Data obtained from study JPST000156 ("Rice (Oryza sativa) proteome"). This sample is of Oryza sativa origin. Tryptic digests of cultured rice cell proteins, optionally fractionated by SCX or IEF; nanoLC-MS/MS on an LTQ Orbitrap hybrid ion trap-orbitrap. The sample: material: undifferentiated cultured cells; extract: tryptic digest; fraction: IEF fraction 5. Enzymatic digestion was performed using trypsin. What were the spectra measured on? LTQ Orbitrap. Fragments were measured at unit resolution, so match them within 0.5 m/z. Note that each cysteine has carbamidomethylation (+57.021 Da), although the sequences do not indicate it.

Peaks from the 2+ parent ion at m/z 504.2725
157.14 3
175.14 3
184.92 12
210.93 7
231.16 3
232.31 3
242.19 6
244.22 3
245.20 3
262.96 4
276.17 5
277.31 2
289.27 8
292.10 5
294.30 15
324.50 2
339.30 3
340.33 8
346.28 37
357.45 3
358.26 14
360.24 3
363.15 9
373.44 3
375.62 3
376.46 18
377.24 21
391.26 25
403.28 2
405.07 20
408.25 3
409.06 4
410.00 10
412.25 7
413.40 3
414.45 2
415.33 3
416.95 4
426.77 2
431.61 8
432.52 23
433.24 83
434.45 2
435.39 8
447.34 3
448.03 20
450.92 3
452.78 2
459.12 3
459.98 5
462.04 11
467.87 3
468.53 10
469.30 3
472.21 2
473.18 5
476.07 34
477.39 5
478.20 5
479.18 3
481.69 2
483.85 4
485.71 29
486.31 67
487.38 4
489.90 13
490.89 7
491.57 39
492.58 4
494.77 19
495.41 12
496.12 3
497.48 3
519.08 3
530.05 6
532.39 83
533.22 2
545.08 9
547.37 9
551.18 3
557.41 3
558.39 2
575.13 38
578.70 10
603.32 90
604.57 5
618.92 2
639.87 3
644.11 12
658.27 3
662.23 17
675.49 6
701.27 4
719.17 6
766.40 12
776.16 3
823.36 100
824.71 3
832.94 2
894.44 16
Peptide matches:
* IAGYAVSGGGR	99%
Mods: none; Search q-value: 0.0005; From protein: Sulfite oxidase (Os08g0530400, Q6ZI98); Position in protein: 286-296; Order taken from the database: none
Fragment annotation: [(175.14, "y1"), (184.92, "b2"), (242.19, "b3"), (289.27, "y3"), (346.28, "y4"), (377.24, "a4"), (405.07, "b4"), (433.24, "y5"), (476.07, "b5"), (495.41, "precursor-H2O 2+"), (532.39, "y6"), (533.22, "y6 isotope"), (575.13, "b6"), (603.32, "y7"), (662.23, "b7"), (701.27, "b8-H2O"), (766.40, "y8"), (823.36, "y9"), (894.44, "y10")]